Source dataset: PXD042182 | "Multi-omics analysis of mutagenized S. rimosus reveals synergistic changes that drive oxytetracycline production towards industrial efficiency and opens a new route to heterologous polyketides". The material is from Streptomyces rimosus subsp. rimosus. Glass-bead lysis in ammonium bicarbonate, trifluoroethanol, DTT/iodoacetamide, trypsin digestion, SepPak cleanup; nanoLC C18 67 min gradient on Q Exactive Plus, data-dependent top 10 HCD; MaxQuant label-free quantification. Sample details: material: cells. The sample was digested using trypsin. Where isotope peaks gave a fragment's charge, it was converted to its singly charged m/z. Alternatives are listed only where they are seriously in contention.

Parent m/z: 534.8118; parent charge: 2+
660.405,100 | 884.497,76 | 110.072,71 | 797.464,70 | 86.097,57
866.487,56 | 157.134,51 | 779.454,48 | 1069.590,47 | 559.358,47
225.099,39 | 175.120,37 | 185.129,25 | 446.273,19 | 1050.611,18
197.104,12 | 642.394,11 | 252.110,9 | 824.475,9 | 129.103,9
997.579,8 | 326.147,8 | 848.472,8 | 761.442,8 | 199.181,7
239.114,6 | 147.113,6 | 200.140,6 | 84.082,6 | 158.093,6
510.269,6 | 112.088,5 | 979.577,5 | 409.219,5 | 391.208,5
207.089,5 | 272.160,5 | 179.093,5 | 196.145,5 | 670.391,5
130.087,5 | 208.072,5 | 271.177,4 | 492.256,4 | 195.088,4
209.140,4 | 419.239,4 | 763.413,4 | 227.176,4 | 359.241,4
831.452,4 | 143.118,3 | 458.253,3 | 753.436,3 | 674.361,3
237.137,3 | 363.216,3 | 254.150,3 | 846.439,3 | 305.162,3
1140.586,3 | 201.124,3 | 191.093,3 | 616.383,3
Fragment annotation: 175.120 [y1], 359.241 [y3], 446.273 [y4], 559.358 [y5], 660.405 [y6], 797.464 [y7], 884.497 [y8], 997.579 [y9], 185.129 [b2], 272.160 [b3], 409.219 [b4], 510.269 [b5], 158.093 [y1-NH3], 271.177 [y2-NH3], 642.394 [y6-H2O], 779.454 [y7-H2O], 866.487 [y8-H2O], 979.577 [y9-H2O], 254.150 [b3-H2O], 492.256 [b5-H2O], 763.413 [b8-H2O], 157.134 [a2], 197.104 [internal SH-CO], 201.124 [internal LS], 207.089 [internal SH-H2O], 225.099 [internal SH], 239.114 [internal HT], 326.147 [internal SHT], 86.097 [imm(L/I)], 110.072 [imm(H)], 112.088 [imm(R-NH3)]
Top candidate: ALSHTLSALR (99%)
Monoisotopic mass: 1067.6087 Da; Mass error: +0.3 ppm; Explained intensity: 79%; Bond coverage: 8 of 9; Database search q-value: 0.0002; Precursor neutral mass: 1067.609 Da; Residues whose order the peaks leave open: A8-L9